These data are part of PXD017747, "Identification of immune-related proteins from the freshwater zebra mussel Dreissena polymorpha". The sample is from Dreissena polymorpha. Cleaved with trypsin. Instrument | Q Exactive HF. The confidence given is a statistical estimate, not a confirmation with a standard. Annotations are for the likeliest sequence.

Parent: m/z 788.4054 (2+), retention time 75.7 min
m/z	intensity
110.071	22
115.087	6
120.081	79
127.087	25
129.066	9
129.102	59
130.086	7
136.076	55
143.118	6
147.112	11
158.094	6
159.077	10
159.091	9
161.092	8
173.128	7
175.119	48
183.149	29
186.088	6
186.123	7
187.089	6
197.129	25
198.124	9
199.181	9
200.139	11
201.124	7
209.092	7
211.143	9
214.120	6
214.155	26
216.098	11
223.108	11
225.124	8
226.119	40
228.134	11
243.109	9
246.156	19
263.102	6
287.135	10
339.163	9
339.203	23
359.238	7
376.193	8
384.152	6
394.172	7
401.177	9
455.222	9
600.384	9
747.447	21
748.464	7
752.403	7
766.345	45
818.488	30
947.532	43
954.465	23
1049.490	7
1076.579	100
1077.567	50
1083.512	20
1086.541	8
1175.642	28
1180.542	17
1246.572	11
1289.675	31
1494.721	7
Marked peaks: y1 +R 175.119, y2 +A 246.156, y3 +L 359.238, y5 +QL 600.384, y6 +F 747.447, y7 +A 818.488, y8 +E 947.532, y9 +E 1076.579, y10 +V 1175.642, y11 +N 1289.675, b2 +TG 159.077, b3 +Q 287.135, b4 +N 401.177, y1-NH3 158.094, b4-NH3 384.152, imm(F) 120.081
First choice: TGQNVEEAFQLLAR
How sure: 0.90
Lower-ranked matches: none
PTMs: none
Theoretical neutral mass: 1574.8053 Da
Precursor error: -5.7 ppm
Explained intensity: 38%
Backbone bonds with an ion: 11 of 13
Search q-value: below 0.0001
Protein match: Ras-related protein Rab-39B (DPMN_052612, A0A9D4CLT7)
Protein positions: 157-170
Protein's organism: Dreissena polymorpha
Observed mass: 1574.796 Da
Residues whose order the peaks leave open: T1-G2, Q10-L11